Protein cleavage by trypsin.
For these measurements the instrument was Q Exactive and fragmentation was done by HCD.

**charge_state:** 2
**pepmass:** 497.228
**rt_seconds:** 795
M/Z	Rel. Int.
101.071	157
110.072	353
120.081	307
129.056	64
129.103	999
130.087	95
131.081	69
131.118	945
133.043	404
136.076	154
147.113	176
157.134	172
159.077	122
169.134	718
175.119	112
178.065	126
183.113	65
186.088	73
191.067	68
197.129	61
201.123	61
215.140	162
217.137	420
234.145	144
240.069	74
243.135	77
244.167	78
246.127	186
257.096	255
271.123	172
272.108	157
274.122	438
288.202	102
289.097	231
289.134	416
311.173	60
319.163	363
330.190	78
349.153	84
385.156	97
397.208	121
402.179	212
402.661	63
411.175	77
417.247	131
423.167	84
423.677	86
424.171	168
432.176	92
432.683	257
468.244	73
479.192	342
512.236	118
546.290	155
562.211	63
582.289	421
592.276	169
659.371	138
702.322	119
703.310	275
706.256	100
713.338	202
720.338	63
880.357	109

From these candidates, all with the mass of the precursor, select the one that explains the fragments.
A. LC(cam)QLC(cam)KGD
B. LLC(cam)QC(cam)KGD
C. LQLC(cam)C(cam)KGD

Which one? A, LC(cam)QLC(cam)KGD. Totals of matched b and y ions: 8 for A, 4 for B and 4 for C.

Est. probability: 0.99
Fragment assignments: y2 +GD at 191.067, y3 +K at 319.163, y4 +C(cam) at 479.192, y5 +L at 592.276, y6 +Q at 720.338, y7 +C(cam) at 880.357, b2 +LC(cam) at 274.122, b3 +Q at 402.179, y6-H2O at 702.322, y6-NH3 at 703.310, y7-NH3(2+) at 432.176, b3-NH3 at 385.156, a2 at 246.127, int C(cam)QLC(cam) at 562.211, imm(Q) at 101.071, imm(C(cam)) at 133.043